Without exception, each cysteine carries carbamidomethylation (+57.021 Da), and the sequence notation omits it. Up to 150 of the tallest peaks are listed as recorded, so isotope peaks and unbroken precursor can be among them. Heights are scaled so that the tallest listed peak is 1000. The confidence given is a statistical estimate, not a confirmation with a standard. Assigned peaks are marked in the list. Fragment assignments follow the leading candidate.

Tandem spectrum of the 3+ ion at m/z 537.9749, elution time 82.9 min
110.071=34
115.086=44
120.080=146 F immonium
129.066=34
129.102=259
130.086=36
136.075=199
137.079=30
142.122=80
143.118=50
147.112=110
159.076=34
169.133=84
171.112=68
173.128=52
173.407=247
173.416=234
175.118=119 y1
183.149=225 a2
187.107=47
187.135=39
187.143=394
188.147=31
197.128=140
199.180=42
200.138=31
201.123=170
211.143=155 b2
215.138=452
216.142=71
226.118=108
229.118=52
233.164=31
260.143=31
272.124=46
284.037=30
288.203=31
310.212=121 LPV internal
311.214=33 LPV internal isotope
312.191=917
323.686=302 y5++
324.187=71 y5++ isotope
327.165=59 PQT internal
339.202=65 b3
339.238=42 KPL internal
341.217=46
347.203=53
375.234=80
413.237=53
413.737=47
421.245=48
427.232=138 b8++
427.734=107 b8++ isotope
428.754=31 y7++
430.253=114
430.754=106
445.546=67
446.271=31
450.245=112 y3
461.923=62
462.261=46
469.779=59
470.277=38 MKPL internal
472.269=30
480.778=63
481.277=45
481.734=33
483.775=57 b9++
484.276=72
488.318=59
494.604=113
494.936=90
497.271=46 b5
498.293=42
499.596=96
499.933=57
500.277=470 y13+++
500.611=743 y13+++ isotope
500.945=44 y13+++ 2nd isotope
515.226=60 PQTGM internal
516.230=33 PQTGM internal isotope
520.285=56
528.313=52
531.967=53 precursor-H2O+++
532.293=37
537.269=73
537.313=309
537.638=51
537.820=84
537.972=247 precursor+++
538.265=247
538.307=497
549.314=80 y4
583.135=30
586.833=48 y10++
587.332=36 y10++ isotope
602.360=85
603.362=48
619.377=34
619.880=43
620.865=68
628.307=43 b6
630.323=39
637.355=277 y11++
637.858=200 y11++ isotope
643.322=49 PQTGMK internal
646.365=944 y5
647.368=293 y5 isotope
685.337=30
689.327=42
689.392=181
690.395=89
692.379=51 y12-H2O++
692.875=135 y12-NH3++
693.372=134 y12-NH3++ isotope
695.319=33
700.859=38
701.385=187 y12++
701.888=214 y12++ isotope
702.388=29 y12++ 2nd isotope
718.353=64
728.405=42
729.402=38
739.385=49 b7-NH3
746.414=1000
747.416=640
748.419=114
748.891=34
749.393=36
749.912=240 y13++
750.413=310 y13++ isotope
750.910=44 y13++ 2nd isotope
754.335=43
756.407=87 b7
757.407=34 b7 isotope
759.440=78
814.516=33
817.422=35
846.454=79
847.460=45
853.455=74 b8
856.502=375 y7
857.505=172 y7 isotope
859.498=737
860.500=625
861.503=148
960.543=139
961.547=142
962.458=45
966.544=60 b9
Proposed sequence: LPQTGMKPLPVFQR
Confidence: near certain, 99%
PTMs: none
Theoretical neutral mass: 1610.8967 Da
Intensity explained: 39%
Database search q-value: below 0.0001
Source protein: Nesprin-2 (SYNE2, Q8WXH0)
Taxon: Homo sapiens
Observed mass: 1610.903 Da
Order not fixed by the main ion series: F12-Q13

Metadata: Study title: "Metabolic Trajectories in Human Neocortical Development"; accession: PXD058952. Taxonomy: Homo sapiens. Digest: trypsin. Mass spectrometer Orbitrap Fusion, fragmentation HCD.